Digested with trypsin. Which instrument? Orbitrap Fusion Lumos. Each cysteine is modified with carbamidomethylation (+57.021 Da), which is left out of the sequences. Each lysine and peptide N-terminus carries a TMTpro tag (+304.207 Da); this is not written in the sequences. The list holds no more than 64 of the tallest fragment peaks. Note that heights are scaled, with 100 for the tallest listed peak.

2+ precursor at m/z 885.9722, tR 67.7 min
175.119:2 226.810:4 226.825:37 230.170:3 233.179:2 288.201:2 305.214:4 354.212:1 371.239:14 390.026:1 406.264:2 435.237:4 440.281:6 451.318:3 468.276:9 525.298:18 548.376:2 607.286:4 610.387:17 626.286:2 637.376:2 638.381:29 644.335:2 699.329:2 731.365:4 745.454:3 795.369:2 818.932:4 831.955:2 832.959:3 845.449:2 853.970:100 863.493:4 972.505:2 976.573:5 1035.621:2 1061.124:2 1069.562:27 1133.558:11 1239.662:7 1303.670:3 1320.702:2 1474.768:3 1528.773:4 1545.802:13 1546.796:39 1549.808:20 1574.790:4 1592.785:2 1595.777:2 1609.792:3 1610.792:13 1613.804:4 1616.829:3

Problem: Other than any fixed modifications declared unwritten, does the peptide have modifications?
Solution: Yes, the peptide has oxidation on M11.

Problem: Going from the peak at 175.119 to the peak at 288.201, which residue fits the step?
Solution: Spacing 113.082 -> leucine or isoleucine (L/I), residue mass 113.084.

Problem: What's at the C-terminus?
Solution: Arginine, i.e. R.

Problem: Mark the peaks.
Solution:
175.12	y1 +R
288.20	y2 +L
435.24	y3 +M(ox)
607.29	y5 +GD
795.37	y7 +ST
1133.56	y10 +PQI
1303.67	y12 +GI
468.28	b1 +Y
525.30	b2 +G
638.38	b3 +I
863.49	b5 +PQ
976.57	b6 +I
371.24	y3-CH4SO
644.34	y6-CH4SO
731.37	y7-CH4SO
972.51	y9-CH4SO
1069.56	y10-CH4SO
1239.66	y12-CH4SO
440.28	a1
610.39	a3
853.97	precursor-CH4SO++
305.21	tag ion

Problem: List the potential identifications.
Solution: YGIPQISTGDM(ox)LR
Certainty: 0.99

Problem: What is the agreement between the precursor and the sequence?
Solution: Theory gives m/z 885.9726; the error is then -0.5 ppm.

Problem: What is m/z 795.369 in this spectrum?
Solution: The peak at m/z 795.369 is assigned to y7, which represents the last 7 residues (STGDMLR), charge 1+.